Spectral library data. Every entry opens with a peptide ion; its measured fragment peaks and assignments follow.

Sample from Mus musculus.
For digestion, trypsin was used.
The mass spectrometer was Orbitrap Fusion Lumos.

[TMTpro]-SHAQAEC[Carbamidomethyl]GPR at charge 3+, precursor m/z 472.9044
110.0710 100 immonium H
111.0550 4
112.0867 7 immonium R-NH3
115.0863 6
116.0703 6
122.0709 4
136.0754 6
139.0863 4
155.0812 5 internal GP
156.0765 6
157.1081 4 y1-H2O
158.0921 15 y1-NH3
166.0972 21
167.0810 4
167.0925 5
175.1186 44 y1
178.0608 4
179.0923 4
183.0760 4
195.0872 14
200.1027 5 internal AQ
209.1030 5 internal HA
215.1133 3
220.0746 4
220.1189 4
221.1029 9
225.0978 6
229.1291 19
230.1698 16
238.1181 6
239.1134 4
242.1532 8
248.0694 6
248.1137 4
248.1934 7
249.0978 11
255.1456 26 y2-NH3
272.1712 16 y2
290.1454 13
300.6744 7 b3^2+
303.1772 25
305.2141 27 intact tag
312.1662 12 y3-NH3
323.2246 9
326.1454 7
329.1927 13 y3
343.1721 7
362.2353 10
364.2512 10 a1
374.2356 9
376.2509 6
388.2876 8
391.2623 4
392.2461 57 b1
400.1934 10
400.2229 3 b5^2+
405.2775 6
433.2724 13
451.3195 39
489.2230 23 y4
492.2043 7
496.2145 16
501.3097 89 a2
513.2407 73
529.3046 69 b2
538.3514 23
560.3348 12
563.2421 8
572.3476 4 a3
584.2791 5
588.3781 13
600.2552 4 y5-H2O
600.3419 13 b3
601.3622 11
604.2691 4
617.3685 10
618.2656 17 y5
624.3348 4
660.2936 8
689.3025 49 y6
689.3549 6
698.3816 12
728.4005 16 b4
735.3954 4
770.3555 9
773.3624 6
785.3743 11
786.4117 13
788.3820 14
790.3868 15
799.3492 4 y7-H2O
800.3347 18 y7-NH3
817.3608 32 y7
832.3839 5
853.3591 6
888.3973 34 y8
1145.5359 8 b8
1158.5426 5
1163.5583 24
1318.6770 17
Conf.: 99%

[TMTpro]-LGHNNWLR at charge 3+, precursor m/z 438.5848
110.0711 100 immonium H
112.0867 2 immonium R-NH3
115.0865 2
116.0704 3
120.0686 2
120.0806 4
136.0755 5
150.0984 3
151.0956 2
156.1130 3
157.1082 1 y1-H2O
158.0922 7 y1-NH3
159.0914 15 immonium W
161.1404 2
167.0925 7 internal GH-CO
175.1187 37 y1
178.0609 2
184.0715 2
195.0874 7 internal GH
207.0874 2
212.0663 4
229.0929 10 internal NN
229.1305 2 y3-NH3^2+
230.1700 10
232.1769 2
235.1877 2
236.1846 2
248.1935 3
252.1088 5 internal HN
271.1748 11 y2-NH3
273.1344 6 internal NW-CO
284.1027 2
288.2028 14 y2
300.1703 2 internal WL
301.1293 4 internal NW
304.2303 2
305.2142 27 intact tag
309.1305 3 internal GHN
323.2249 7
341.2053 2
353.1241 2
381.1192 3
388.2877 3
390.3033 16 a1
392.2462 6
398.1463 5
402.3033 2
404.2825 4
415.1722 8 internal NNW
418.2987 41 b1
420.2408 4
451.3195 20
457.2558 5 y3-NH3
474.2820 13 y3
474.3167 4
475.3195 96 b2
491.2773 2
491.3144 4
517.3663 3
519.3456 2
522.3566 2
550.3873 2
554.2719 7
562.3518 2
568.3887 2
571.2986 10 y4-NH3
580.3613 3
584.3835 20 a3
588.3248 22 y4
598.3090 2
609.2523 1
612.3783 16 b3
620.3569 7
667.3311 2
668.3149 5
685.3408 18 y5-NH3
702.3671 45 y5
713.3357 8
716.4086 2
718.4167 2
718.4738 3
720.4797 4
722.3340 2
726.4211 13 b4
795.4431 2
812.4697 3 a5
822.3992 6 y6-NH3
823.4371 2 b5-NH3
839.4255 11 y6
840.4643 5 b5
844.3835 2
861.4099 4
862.3957 2
875.5930 2
879.4202 8 y7-NH3
879.4518 3
896.4467 22 y7
1006.6162 4
1009.5296 4
1312.7357 4
Conf.: 99%